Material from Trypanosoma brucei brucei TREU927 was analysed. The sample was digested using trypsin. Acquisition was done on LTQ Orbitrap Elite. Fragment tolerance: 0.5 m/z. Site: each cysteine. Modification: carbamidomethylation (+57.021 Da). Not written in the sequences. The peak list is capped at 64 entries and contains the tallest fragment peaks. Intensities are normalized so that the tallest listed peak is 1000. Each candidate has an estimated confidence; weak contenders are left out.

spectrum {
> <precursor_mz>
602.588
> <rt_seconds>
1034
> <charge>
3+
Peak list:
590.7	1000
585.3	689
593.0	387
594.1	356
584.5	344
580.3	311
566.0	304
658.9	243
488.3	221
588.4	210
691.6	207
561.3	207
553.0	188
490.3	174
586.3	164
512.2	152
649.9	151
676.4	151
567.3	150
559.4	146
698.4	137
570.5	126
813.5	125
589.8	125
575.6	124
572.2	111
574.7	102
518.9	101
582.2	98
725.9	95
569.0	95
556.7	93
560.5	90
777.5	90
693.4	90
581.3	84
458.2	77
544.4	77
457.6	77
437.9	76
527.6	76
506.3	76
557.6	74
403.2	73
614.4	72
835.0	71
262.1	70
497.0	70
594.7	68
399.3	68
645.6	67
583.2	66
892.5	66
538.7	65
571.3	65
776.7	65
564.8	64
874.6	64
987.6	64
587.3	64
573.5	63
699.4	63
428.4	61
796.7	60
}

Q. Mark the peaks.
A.
ion	m/z
b3	399.3
y3	403.2
y9-H2O^2	488.3
y4	490.3
b8-H2O^2	506.3
b4	512.2
y5	561.3
b9^2	566.0
b11-H2O^2	649.9
b11^2	658.9
y6	676.4
b12-H2O^2	693.4
b5	698.4
b5 isotope	699.4
y7	777.5
b6	813.5
y14^2	835.0
y8	892.5

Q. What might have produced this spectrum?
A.
  HM(ox)NLWDTDTDASNNR (confidence 99%)

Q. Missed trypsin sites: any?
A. None present.